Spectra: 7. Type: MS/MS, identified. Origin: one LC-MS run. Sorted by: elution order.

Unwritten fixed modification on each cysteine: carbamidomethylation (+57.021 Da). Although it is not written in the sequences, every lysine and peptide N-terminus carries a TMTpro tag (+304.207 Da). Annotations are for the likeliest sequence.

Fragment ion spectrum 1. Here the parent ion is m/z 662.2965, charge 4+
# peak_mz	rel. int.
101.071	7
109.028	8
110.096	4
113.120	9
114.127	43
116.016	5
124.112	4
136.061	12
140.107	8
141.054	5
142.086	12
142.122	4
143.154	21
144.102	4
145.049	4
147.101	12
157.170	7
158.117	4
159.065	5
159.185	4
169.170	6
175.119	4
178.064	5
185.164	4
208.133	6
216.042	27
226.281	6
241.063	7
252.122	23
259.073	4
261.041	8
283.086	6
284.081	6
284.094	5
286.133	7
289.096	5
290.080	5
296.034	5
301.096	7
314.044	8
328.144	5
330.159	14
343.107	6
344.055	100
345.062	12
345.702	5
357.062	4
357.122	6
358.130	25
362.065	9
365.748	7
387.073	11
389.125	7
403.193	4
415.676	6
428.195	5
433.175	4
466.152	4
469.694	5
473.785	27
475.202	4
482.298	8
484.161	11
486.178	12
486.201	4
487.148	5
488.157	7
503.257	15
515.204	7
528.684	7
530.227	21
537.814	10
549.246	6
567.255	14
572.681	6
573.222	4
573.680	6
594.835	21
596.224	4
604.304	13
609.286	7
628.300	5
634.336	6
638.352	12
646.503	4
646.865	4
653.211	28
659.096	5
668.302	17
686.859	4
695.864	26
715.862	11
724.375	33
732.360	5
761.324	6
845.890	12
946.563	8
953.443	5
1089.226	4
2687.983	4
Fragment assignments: 101.071: imm Q; 175.119: y_1; 216.042: imm Y(ph); 365.748: b_4^2+; 469.694: y_8-H2O^2+; 473.785: b_6^2+; 503.257: y_5-CH4SO; 537.814: b_7^2+; 549.246: y_5-H2O; 567.255: y_5; 594.835: b_8^2+; 604.304: y_6-CH4SO; 638.352: b_9^2+; 668.302: y_6; 686.859: b_10-H2O^2+; 695.864: b_10^2+; 715.862: b_11-NH3^2+; 724.375: b_11^2+; 732.360: y_7-CH4SO; 845.890: b_12^2+; 946.563: b_6
Candidate sequences:
1) RGVITDQNSDGY[Phospho]CQTGTM[Oxidation]SR 0.99
Elemental formula: C96[13C]7H170N31[15N]2O42PS2
Error: +1.3 ppm
Order not shown by the fragments: R1-I4, T5-D6, C13-Q14, G16-S19

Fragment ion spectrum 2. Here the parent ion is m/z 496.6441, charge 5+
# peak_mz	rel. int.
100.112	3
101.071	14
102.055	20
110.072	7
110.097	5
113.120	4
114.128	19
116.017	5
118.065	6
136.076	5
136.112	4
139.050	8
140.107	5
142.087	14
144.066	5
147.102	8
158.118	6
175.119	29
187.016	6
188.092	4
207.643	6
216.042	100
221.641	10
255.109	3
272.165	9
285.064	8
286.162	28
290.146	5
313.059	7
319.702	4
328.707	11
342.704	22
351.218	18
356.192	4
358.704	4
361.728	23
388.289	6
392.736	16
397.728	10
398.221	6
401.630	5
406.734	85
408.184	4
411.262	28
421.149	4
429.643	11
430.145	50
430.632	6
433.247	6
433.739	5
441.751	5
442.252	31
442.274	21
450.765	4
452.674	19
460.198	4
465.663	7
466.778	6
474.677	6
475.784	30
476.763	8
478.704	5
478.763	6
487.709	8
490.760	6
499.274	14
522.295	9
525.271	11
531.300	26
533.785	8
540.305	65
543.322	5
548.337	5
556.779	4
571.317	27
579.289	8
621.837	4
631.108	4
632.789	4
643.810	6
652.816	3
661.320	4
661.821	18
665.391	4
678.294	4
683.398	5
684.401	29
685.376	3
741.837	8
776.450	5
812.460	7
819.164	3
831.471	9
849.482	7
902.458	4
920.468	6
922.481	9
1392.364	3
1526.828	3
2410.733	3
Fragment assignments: 101.071: imm Q; 102.055: imm E; 110.072: imm H; 136.076: imm Y; 175.119: y_1; 216.042: imm Y(ph); 221.641: b_1^2+; 286.162: b_2^2+; 290.146: y_2; 342.704: b_3^2+; 361.728: y_3^2+; 397.728: b_4-H2O^2+; 398.221: b_4-NH3^2+; 406.734: b_4^2+; 411.262: y_4^2+; 433.247: b_5-H2O^2+; 433.739: b_5-NH3^2+; 442.252: b_5^2+; 442.274: b_1; 466.778: y_5-H2O^2+; 475.784: y_5^2+; 490.760: b_6-NH3^2+; 499.274: b_6^2+; 531.300: y_6-H2O^2+; 540.305: y_6^2+; 543.322: a_2; 548.337: int. KD; 571.317: b_2; 579.289: b_7^2+; 652.816: y_7-H2O^2+; 661.821: y_7^2+; 684.401: b_3; 741.837: y_8^2+; 776.450: int. EVKD; 812.460: b_4
Candidate sequences:
1) HELQANCY[Phospho]EEVKDR 0.99
Elemental formula: C90[13C]14H166N25[15N]4O36PS
Error: -0.7 ppm
Order not shown by the fragments: none

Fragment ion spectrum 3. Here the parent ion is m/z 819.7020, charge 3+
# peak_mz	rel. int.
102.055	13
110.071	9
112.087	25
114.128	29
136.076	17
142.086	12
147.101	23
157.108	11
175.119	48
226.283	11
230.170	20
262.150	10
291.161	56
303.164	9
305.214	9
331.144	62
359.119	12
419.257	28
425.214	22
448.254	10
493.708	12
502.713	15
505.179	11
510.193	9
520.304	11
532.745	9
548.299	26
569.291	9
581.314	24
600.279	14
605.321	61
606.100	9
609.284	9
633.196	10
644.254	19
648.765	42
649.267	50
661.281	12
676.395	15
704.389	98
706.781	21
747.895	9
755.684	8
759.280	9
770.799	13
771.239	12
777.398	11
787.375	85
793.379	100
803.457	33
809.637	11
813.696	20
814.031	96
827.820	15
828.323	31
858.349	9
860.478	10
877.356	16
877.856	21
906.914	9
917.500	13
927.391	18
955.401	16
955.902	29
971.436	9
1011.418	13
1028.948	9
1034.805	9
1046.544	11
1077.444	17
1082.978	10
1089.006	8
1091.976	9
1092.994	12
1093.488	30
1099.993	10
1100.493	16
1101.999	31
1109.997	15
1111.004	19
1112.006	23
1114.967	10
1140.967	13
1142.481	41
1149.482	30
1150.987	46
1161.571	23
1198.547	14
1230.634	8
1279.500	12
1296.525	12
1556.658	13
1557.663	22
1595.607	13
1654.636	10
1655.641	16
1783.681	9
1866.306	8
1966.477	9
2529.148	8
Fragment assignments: 102.055: imm E; 112.087: imm R-NH3; 136.076: imm Y; 157.108: y_1-H2O; 175.119: y_1; 262.150: y_2; 305.214: whole tag; 331.144: y_4^2+; 359.119: int. GGED; 419.257: b_1; 493.708: y_7-H2O^2+; 502.713: y_7^2+; 505.179: y_3; 520.304: a_2; 548.299: b_2; 605.321: b_3; 644.254: y_4-NH3; 648.765: y_9^2+; 649.267: y_9^2+ 13C; 661.281: y_4; 676.395: a_4; 704.389: b_4; 759.280: y_5-NH3; 770.799: y_11^2+; 803.457: b_5; 813.696: parent-H2O^3+; 814.031: parent-NH3^3+; 827.820: y_13^2+; 858.349: y_6-NH3; 860.478: b_6; 877.356: y_14^2+; 877.856: y_14^2+ 13C; 917.500: b_7; 955.401: y_16^2+; 955.902: y_16^2+ 13C; 1046.544: b_8; 1161.571: b_9; 1279.500: y_9-NH3; 1296.525: y_9; 1654.636: y_13; 1655.641: y_13 13C
Candidate sequences:
1) NEGVVGGEDYEEVDRY[Phospho]SR 0.99
Elemental formula: C94[13C]7H155N26[15N]2O41P
Error: +1.0 ppm
Order not shown by the fragments: Y10-E11, E12-D14

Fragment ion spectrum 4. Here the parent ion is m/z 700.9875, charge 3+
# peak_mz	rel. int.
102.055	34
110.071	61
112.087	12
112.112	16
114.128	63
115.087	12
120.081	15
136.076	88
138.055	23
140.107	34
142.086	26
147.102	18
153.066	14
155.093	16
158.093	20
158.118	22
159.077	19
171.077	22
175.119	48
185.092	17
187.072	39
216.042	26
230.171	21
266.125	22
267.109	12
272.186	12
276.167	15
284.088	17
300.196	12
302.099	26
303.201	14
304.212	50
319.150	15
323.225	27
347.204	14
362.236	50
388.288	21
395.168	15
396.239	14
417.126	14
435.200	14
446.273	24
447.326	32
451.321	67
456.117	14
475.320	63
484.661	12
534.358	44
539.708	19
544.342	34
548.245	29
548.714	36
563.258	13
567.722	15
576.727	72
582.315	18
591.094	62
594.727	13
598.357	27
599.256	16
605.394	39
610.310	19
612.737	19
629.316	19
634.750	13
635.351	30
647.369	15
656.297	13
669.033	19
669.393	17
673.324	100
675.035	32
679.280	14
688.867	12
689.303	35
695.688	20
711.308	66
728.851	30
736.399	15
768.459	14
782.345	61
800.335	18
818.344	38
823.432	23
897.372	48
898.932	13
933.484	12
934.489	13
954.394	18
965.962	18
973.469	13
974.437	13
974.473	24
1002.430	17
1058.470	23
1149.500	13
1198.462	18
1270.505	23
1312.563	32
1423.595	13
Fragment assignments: 102.055: imm E; 136.076: imm Y; 216.042: imm Y(ph); 451.321: y_1; 534.358: y_2-CH4SO; 548.245: b_1; 598.357: y_2; 605.394: y_3-CH4SO; 669.393: y_3; 711.308: b_2; 768.459: y_4-CH4SO; 782.345: b_3; 897.372: b_4; 954.394: b_5; 1198.462: b_7
Candidate sequences:
1) Y[Phospho]YADGEDAYAM[Oxidation]K 0.90
2) YY[Phospho]ADGEDAYAM[Oxidation]K 0.10
Positional isomers that this scan does not fully resolve.
Elemental formula: C78[13C]14H136N15[15N]4O32PS
Error: -0.1 ppm
Order not shown by the fragments: E6-D7, A8-Y9

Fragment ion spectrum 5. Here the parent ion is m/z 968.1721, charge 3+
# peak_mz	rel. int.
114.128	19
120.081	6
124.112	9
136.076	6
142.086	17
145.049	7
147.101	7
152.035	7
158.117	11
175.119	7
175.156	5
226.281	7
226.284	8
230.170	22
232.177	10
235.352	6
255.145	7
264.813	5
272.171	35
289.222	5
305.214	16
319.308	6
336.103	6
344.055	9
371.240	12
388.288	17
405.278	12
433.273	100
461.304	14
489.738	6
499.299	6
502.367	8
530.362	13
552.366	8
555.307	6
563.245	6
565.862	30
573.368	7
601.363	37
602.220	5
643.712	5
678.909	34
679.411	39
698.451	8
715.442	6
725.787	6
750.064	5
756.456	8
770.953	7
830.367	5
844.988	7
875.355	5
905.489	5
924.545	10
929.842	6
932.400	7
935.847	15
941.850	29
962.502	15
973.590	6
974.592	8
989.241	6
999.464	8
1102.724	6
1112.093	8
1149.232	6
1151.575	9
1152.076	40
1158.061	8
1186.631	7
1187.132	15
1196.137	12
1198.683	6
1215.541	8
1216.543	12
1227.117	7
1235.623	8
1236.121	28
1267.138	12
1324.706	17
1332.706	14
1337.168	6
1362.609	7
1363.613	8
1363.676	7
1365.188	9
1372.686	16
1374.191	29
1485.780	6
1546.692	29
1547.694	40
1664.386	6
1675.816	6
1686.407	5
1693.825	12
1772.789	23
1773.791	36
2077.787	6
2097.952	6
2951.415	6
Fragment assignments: 120.081: imm F; 136.076: imm Y; 175.119: y_1; 255.145: y_2-NH3; 272.171: y_2; 305.214: whole tag; 371.240: y_3; 405.278: a_1; 433.273: b_1; 499.299: y_4; 565.862: b_5^2+; 573.368: a_3; 601.363: b_3; 678.909: b_7^2+; 679.411: b_7^2+ 13C; 698.451: int. PAPK; 756.456: int. PKPE; 770.953: b_9^2+; 924.545: int. PAPKPE; 962.502: parent-NH3^3+; 999.464: y_8; 1151.575: y_17^2+; 1215.541: y_10; 1227.117: y_19-NH3^2+; 1235.623: y_19^2+; 1362.609: y_11; 1363.613: y_11 13C; 1546.692: y_13; 1547.694: y_13 13C; 1772.789: y_15; 1773.791: y_15 13C
Candidate sequences:
1) QPAPKPEPSFSEY[Phospho]ASVQVPR 0.99
Elemental formula: C116[13C]14H203N28[15N]4O40P
Error: +0.7 ppm
Order not shown by the fragments: P2-A3, P4-K5, P6-E7, P8-S9, S11-E12, Y13-V16

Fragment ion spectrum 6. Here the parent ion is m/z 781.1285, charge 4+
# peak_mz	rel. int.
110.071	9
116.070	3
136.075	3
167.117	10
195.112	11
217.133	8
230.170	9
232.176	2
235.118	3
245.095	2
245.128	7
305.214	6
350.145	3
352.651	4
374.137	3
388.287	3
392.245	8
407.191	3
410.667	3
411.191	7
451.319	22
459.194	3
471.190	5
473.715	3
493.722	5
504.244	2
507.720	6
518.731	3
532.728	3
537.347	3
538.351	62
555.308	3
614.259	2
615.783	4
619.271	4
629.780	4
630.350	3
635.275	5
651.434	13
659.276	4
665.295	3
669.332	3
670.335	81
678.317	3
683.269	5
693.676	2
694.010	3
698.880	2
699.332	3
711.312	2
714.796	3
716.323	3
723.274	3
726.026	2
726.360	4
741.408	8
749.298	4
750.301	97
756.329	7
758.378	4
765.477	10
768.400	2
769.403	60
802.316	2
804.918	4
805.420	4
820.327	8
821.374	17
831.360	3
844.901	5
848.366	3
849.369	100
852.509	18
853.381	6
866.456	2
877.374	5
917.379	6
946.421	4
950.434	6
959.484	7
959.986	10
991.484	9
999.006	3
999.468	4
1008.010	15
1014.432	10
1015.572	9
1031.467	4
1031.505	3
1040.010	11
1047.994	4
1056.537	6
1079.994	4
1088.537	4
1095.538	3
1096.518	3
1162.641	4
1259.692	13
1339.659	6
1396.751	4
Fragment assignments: 110.071: imm H; 136.075: imm Y; 167.117: int. PP-CO; 195.112: int. PP; 217.133: int. PF-CO; 235.118: int. HP; 245.095: int. PM[Oxidation]; 245.128: int. PF; 305.214: whole tag; 350.145: int. PDH; 374.137: int. PM[Oxidation]E; 392.245: b_1; 451.319: y_1; 471.190: int. PPM[Oxidation]E; 538.351: y_2; 630.350: y_8^2+; 635.275: b_2; 651.434: y_3; 665.295: int. PPPPM[Oxidation]E; 683.269: int. PPM[Oxidation]EPD; 693.676: y_15^3+; 694.010: y_15^3+ 13C; 698.880: y_9^2+; 723.274: int. PM[Oxidation]EPDH; 726.026: y_16^3+; 726.360: y_16^3+ 13C; 750.301: b_3; 758.378: y_17^3+; 765.477: y_4; 804.918: y_11^2+; 805.420: y_11^2+ 13C; 821.374: a_4; 831.360: b_4-H2O; 849.369: b_4; 852.509: y_5; 946.421: b_5; 959.484: y_14-CH4SO^2+; 959.986: y_14-CH4SO^2+ 13C; 991.484: y_14^2+; 1008.010: y_15-CH4SO^2+; 1015.572: y_6; 1031.505: y_15-NH3^2+; 1040.010: y_15^2+; 1056.537: y_16-CH4SO^2+; 1088.537: y_16^2+; 1162.641: y_7; 1259.692: y_8; 1396.751: y_9
Candidate sequences:
1) SY[Phospho]DVPPPPM[Oxidation]EPDHPFYSNISK 0.99
Elemental formula: C127[13C]14H208N27[15N]4O44PS
Error: +1.5 ppm
Order not shown by the fragments: P8-E10, P11-D12

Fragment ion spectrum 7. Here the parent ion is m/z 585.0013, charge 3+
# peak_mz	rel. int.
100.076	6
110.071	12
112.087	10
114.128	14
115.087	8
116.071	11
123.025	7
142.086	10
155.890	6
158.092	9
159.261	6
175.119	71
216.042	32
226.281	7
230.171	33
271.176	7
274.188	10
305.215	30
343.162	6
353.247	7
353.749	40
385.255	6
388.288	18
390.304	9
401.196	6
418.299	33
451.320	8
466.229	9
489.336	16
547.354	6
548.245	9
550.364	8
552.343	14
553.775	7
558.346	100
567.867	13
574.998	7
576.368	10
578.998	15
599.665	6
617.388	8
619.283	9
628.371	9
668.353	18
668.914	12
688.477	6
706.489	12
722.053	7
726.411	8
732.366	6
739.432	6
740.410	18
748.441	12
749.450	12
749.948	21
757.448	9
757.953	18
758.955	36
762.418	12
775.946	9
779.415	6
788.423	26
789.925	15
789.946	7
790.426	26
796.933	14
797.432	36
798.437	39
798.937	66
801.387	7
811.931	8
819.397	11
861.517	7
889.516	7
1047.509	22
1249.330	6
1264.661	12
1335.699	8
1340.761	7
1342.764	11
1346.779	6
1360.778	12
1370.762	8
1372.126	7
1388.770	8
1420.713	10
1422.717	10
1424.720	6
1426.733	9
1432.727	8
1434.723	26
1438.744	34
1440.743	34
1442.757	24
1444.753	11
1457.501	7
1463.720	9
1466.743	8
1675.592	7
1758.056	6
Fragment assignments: 112.087: imm R-NH3; 158.092: y_1-NH3; 175.119: y_1; 216.042: imm Y(ph); 274.188: y_2; 305.215: whole tag; 353.749: y_3^2+; 390.304: a_1; 418.299: b_1; 489.336: b_2; 552.343: parent-H3PO4^3+; 576.368: b_3; 578.998: parent-H2O^3+; 668.353: y_8^2+; 688.477: y_3-H2O; 706.489: y_3; 740.410: b_7^2+; 789.946: b_8^2+; 801.387: b_4-H2O; 819.397: b_4; 1047.509: b_6; 1264.661: y_7; 1335.699: y_8
Candidate sequences:
1) LASY[Phospho]LDKVR 0.99
Elemental formula: C64[13C]14H132N15[15N]4O23P
Error: -0.7 ppm
Order not shown by the fragments: L5-D6

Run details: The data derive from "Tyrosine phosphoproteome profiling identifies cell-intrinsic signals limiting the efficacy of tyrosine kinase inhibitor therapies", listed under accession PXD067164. The sample analysed here came from Homo sapiens. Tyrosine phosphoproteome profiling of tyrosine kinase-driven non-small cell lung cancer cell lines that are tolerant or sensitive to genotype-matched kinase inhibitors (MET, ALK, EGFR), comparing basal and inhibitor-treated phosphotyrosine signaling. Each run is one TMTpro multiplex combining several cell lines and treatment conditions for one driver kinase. Recorded for this sample: material: cultured cancer cells; medium: RPMI-1640 with 10% FBS; extract: phosphotyrosine peptide immunoprecipitation then Fe-NTA enrichment. Proteins were cut into peptides with trypsin. Which instrument and fragmentation? Orbitrap Exploris 480 and HCD.